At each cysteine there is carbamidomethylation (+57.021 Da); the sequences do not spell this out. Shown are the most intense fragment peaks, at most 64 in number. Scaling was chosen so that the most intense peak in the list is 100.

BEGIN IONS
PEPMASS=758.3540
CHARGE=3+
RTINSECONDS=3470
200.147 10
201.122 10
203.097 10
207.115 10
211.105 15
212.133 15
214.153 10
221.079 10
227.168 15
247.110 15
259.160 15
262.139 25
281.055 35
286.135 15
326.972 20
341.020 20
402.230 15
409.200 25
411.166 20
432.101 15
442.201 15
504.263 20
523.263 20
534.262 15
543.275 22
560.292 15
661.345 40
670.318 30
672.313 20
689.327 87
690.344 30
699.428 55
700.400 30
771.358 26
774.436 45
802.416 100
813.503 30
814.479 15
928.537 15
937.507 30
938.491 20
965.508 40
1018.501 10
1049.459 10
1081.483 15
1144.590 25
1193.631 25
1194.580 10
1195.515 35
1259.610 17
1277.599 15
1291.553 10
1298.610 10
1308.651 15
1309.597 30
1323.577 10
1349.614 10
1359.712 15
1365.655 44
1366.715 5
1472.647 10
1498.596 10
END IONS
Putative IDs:
- RFAQGELYIDDGHTFNFDK [high]
Molecular formula: C103H145N27O32; Calculated mass: 2272.0549 Da; Precursor mass error: -6.5 ppm; Bond coverage: 9 of 18; Neutral mass: 2272.040 Da
Identified fragments: 262.139 (y2), 409.200 (y3), 670.318 (y5), 771.358 (y6), 1195.515 (y10), 560.292 (b5), 689.327 (b6), 802.416 (b7), 1365.655 (b12), 1291.553 (y11-NH3), 543.275 (b5-NH3), 672.313 (b6-NH3)

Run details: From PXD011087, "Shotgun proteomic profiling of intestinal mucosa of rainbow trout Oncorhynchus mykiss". Derived from Oncorhynchus mykiss. Experimental condition: material: posterior intestinal mucosa; treatment: Yersinia ruckeri biotype 2 (A7959-11) bath exposure; time: 3 days post exposure; extract: FASP tryptic digest. The proteins were cleaved with trypsin. Data were collected on TripleTOF 5600.